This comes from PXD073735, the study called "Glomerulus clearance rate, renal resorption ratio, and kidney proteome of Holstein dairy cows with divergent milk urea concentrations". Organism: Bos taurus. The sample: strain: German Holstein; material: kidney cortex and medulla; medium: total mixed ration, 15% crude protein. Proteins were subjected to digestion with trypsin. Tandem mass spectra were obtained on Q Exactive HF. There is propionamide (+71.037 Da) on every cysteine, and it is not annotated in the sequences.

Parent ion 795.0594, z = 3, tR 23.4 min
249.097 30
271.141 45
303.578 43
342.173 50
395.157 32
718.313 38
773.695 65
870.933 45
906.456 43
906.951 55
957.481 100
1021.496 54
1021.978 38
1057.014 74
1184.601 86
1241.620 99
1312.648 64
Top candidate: AAQAETAAQSAAAGPQGQEQDVKR [90%]
Chemical formula: C96H159N33O38
Precursor error: +1.7 ppm
Order not fixed by the main ion series: A1-Q3, E5-T6, A8-A12, P15-R24
Assigned peaks:
mz,ion
1184.601,y10
1241.620,y11
1312.648,y12
870.933,y17++
906.456,y18++
1021.496,y20++
1057.014,y21++
271.141,b3
342.173,b4
906.951,y18++ M+1